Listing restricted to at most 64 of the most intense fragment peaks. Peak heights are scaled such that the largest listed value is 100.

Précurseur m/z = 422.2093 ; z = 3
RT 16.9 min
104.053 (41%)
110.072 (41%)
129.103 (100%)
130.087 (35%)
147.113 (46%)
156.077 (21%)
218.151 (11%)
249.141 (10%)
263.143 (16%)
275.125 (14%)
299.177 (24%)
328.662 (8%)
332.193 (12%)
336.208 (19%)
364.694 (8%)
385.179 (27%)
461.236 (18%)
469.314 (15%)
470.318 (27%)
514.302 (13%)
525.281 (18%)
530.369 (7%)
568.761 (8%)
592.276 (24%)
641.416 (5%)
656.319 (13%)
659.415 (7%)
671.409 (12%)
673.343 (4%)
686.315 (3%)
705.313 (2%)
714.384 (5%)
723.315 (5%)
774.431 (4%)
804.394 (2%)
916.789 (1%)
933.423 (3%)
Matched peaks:
mz,ion
147.113,y(1)
218.151,y(2)
332.193,y(3)
461.236,y(4)
592.276,y(5)
723.315,y(6)
568.761,y(9)^2
673.343,b(5)
804.394,b(6)
933.423,b(7)
129.103,y(1)-H2O
130.087,y(1)-NH3
705.313,y(6)-H2O
525.281,b(4)-NH3
263.143,b(4)-NH3^2
656.319,b(5)-NH3
328.662,b(5)-NH3^2
104.053,imm(M)
Top hit: KRQEMMENAK - high, 99%
Modifications: none
Elemental formula: C50H89N17O17S2
Calculated mass: 1263.6064 Da
Precursor mass error: -0.2 ppm
Matched intensity: 58%
From protein: Pre-mRNA-splicing factor CWC25 homolog (Cwc25, Q9DBF7)
Species: Mus musculus
Precursor neutral mass: 1263.606 Da
Stretches of unproven order: R2-E4

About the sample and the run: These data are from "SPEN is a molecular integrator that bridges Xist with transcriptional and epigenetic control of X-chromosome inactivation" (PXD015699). Species sampled: Mus musculus. Experimental condition: material: nuclear extract; extract: GFP-trap immunoprecipitate. The enzyme used for digestion was trypsin. Spectra were acquired by HCD fragmentation; the instrument was Q Exactive HF-X.